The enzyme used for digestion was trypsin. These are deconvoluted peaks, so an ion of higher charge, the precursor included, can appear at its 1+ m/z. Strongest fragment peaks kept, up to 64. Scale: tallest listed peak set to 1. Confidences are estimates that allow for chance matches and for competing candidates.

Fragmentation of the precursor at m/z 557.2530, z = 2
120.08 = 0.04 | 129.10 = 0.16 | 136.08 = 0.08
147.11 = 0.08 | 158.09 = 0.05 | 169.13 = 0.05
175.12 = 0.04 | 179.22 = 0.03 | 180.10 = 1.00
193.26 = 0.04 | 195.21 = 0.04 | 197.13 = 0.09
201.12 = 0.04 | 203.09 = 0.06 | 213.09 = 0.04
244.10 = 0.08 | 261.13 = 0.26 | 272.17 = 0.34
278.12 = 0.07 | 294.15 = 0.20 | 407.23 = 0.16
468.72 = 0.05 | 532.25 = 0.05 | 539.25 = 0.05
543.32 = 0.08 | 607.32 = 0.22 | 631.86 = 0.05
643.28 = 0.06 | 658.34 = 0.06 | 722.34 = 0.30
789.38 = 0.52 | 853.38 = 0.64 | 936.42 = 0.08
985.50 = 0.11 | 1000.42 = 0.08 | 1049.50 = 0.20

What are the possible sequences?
{"LM(ox)MDAEIM(ox)K": "confident"}

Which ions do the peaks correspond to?
147.11 y1 | 294.15 y2 | 407.23 y3 | 607.32 y5 | 722.34 y6 | 853.38 y7 | 1000.42 y8 | 261.13 b2 | 129.10 y1-H2O | 543.32 y5-CH4SO | 658.34 y6-CH4SO | 789.38 y7-CH4SO | 936.42 y8-CH4SO | 197.13 b2-CH4SO | 643.28 b6-CH4SO

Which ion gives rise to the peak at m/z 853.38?
The peak at m/z 853.38 belongs to y7, i.e. the last 7 residues (MDAEIMK), charge 1+.